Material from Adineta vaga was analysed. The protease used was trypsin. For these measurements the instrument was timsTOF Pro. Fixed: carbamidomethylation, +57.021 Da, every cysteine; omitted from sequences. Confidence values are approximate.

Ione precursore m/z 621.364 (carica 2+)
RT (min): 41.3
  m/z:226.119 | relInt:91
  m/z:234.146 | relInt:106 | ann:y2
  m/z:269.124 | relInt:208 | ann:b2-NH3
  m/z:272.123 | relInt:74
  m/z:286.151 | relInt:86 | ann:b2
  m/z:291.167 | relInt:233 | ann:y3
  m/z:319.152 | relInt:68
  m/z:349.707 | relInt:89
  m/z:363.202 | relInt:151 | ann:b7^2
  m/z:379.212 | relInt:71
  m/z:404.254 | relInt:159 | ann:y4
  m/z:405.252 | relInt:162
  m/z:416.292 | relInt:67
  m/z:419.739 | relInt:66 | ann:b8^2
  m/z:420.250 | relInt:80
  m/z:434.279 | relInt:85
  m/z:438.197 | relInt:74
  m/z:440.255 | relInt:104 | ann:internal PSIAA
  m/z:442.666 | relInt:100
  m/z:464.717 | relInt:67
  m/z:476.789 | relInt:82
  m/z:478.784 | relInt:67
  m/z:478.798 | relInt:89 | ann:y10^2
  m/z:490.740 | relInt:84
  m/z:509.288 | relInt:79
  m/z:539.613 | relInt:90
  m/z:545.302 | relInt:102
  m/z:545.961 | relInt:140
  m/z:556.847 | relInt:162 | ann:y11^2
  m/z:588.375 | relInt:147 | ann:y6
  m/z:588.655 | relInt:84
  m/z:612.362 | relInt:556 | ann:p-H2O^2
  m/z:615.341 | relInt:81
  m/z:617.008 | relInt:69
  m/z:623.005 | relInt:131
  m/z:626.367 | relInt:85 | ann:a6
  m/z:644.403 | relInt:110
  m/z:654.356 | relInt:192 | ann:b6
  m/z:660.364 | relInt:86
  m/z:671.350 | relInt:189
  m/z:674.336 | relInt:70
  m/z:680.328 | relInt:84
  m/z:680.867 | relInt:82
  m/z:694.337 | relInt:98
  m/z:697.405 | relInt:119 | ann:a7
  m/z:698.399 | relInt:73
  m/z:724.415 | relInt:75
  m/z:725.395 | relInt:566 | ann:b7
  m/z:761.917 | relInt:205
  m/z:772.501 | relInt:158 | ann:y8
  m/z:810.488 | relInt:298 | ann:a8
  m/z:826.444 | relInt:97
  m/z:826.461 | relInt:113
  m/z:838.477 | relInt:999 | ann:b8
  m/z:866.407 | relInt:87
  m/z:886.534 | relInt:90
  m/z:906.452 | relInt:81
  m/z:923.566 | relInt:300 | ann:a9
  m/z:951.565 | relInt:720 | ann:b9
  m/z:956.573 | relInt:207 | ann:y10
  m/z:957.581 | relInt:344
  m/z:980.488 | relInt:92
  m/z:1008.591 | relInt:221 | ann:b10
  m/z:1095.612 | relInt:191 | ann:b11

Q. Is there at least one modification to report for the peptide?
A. None to report.

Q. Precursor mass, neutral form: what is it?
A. Subtract 1.00728 from the m/z and multiply the result by 2: 1240.713 Da.

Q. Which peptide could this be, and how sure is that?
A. ERPSIAAIIGSK (confidence 99%)

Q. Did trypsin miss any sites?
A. There are none.

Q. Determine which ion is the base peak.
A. Peak m/z 838.477 -> b8: the first 8 residues (ERPSIAAI), charge 1+.

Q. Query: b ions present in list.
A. b2, b6, b7, b8, b9, b10 and b11.

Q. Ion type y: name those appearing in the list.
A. y2, y3, y4, y6, y8, y10 and y11.